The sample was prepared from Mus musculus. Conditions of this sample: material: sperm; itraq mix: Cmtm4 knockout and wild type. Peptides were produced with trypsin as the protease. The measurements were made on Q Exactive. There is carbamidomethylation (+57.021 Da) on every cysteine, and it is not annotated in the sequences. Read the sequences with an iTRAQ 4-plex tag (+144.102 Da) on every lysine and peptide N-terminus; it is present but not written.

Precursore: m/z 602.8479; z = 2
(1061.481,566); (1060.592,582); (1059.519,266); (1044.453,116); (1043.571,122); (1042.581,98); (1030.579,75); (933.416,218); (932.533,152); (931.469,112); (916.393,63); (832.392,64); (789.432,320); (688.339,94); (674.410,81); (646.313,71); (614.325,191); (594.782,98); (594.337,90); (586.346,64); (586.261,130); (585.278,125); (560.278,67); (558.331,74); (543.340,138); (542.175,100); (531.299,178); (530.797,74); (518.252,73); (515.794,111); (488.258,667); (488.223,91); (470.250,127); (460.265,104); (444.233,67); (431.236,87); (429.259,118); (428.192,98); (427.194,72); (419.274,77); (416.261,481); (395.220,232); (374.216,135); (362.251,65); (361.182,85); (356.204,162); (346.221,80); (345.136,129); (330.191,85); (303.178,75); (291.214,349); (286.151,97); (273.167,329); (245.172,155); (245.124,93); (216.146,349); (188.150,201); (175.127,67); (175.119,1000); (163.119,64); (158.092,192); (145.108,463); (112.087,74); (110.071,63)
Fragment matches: 175.119 (y1), 416.261 (y3), 145.108 (tag ion), 273.167 (b1), 789.432 (b4), 395.220 (b4^2), 158.092 (y1-NH3), 531.299 (y4), 245.172 (a1), 932.533 (y6), 515.794 (b6^2), 286.151 (y2-NH3), 594.337 (p-NH3^2), 674.410 (b3), 303.178 (y2), 1030.579 (b6), 112.087 (Imm-R-NH3)
Best match: QKEDLQR (confidence 95%)
Modified residues: only the fixed ones
Formula: C45[13C]6H89N15[15N]2O16
Matched intensity: 37%